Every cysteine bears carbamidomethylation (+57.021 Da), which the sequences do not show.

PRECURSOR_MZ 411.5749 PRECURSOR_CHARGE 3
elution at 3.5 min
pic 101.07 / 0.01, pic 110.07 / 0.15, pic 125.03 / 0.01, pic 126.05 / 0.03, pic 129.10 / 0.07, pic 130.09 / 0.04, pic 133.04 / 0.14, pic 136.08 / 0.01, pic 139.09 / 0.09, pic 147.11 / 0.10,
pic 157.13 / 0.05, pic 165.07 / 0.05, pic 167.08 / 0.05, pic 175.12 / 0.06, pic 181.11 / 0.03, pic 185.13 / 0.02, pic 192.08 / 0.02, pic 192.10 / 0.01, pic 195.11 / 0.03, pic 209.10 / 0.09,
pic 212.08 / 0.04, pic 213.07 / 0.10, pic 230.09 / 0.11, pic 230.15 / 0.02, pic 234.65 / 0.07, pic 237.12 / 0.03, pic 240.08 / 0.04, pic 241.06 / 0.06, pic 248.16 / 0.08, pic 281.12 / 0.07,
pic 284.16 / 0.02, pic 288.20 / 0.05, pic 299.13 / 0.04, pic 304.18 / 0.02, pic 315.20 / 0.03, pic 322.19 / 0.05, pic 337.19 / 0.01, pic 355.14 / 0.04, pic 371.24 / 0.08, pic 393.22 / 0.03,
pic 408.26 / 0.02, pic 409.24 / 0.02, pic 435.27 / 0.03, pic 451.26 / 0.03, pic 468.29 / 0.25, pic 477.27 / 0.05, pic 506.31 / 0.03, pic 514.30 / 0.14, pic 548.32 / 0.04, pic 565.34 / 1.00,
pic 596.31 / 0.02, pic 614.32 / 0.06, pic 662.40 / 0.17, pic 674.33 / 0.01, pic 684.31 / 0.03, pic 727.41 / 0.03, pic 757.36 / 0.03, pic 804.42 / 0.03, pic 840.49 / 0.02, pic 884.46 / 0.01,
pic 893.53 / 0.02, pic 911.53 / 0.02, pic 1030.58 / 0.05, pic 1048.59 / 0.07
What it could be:
1. LAHALLHTQTK, confident, 99%
Formula: C55H93N17O15
Matched intensity: 24%
Backbone bonds with an ion: 8 of 10
Explained peaks: 101.07 [imm Q], 110.07 [imm H], 129.10 [y1-H2O], 130.09 [y1-NH3], 147.11 [y1], 157.13 [a2], 185.13 [b2], 230.15 [y2-H2O], 248.16 [y2], 304.18 [b3-H2O], 322.19 [b3], 393.22 [b4], 435.27 [int. HALL], 477.27 [y4], 506.31 [b5], 596.31 [y5-H2O], 614.32 [y5], 727.41 [y6], 840.49 [y7], 893.53 [y8-H2O], 911.53 [y8], 1030.58 [y9-H2O], 1048.59 [y9]

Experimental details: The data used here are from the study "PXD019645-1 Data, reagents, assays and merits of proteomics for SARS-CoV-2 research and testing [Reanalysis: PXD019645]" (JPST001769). Peptides were generated by digestion with trypsin. The instrument was Orbitrap Fusion Lumos.